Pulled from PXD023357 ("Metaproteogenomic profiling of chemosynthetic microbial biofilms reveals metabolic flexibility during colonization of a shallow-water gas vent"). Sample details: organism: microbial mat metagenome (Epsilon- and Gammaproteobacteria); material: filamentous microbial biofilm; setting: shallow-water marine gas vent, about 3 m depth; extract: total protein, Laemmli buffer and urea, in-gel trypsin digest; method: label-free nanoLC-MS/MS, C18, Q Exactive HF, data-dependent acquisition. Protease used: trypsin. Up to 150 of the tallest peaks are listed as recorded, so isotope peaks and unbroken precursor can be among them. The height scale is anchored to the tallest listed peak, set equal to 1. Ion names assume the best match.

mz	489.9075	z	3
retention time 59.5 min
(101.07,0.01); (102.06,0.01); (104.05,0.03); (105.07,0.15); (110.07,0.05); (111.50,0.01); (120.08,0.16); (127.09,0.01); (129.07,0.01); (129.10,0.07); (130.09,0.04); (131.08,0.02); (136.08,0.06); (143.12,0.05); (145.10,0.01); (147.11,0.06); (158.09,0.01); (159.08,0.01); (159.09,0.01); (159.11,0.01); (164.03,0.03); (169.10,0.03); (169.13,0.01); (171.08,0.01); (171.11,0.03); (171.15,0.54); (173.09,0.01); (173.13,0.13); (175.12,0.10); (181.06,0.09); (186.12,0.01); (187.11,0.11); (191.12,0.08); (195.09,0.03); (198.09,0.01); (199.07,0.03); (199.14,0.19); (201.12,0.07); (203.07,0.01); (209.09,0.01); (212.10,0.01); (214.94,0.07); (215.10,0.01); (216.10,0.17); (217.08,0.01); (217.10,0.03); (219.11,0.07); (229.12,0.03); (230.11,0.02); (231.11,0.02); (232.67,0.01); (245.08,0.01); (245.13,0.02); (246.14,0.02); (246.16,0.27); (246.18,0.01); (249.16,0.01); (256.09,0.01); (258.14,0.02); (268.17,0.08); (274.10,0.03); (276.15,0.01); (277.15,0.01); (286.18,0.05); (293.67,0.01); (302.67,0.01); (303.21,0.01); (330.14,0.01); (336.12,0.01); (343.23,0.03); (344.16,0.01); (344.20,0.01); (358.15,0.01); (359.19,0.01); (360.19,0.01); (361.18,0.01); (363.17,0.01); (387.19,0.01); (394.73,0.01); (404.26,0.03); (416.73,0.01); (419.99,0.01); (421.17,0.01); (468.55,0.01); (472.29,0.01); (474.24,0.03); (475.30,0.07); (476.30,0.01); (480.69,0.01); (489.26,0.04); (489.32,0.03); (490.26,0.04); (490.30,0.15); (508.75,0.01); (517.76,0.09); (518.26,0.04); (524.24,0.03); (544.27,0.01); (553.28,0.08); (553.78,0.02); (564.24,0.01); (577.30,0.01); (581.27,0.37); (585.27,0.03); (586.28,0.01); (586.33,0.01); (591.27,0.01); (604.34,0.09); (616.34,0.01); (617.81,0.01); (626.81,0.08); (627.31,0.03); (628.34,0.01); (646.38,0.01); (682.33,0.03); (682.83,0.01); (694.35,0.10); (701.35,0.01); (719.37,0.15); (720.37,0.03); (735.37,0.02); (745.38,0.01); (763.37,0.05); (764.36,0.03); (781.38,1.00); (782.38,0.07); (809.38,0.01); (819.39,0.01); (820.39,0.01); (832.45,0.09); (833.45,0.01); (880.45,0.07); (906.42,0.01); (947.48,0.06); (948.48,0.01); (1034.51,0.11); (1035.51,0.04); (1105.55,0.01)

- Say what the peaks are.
  147.11 (y1), 303.21 (y2), 404.26 (y3), 475.30 (y4), 604.34 (y5), 302.67 (y5++), 719.37 (y6), 360.19 (y6++), 832.45 (y7), 416.73 (y7++), 947.48 (y8), 474.24 (y8++), 1034.51 (y9), 517.76 (y9++), 1105.55 (y10), 553.28 (y10++), 626.81 (y11++), 216.10 (b2), 363.17 (b3), 129.10 (y1-H2O), 130.09 (y1-NH3), 586.33 (y5-H2O), 293.67 (y5-H2O++), 701.35 (y6-H2O), 508.75 (y9-H2O++), 544.27 (y10-H2O++), 617.81 (y11-H2O++), 682.33 (y12-NH3++), 198.09 (b2-H2O), 199.07 (b2-NH3), 256.09 (internal ASD-H2O), 274.10 (internal ASD), 387.19 (internal ASDL), 421.17 (internal FASD), 101.07 (Q immonium), 102.06 (E immonium), 120.08 (F immonium), 217.10 (b2 13C), 476.30 (y4 13C), 518.26 (y9++ 13C), 553.78 (y10++ 13C), 627.31 (y11++ 13C), 682.83 (y12-NH3++ 13C), 720.37 (y6 13C), 833.45 (y7 13C), 948.48 (y8 13C), 1035.51 (y9 13C)

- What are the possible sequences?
  SQFASDLDEATRK (99%)

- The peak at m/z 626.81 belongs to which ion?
  m/z 626.81 is due to y11++, that is, the last 11 residues (FASDLDEATRK), charge 2+.

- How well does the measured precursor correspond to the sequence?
  By calculation the m/z is 489.9073, which means an error of +0.4 ppm.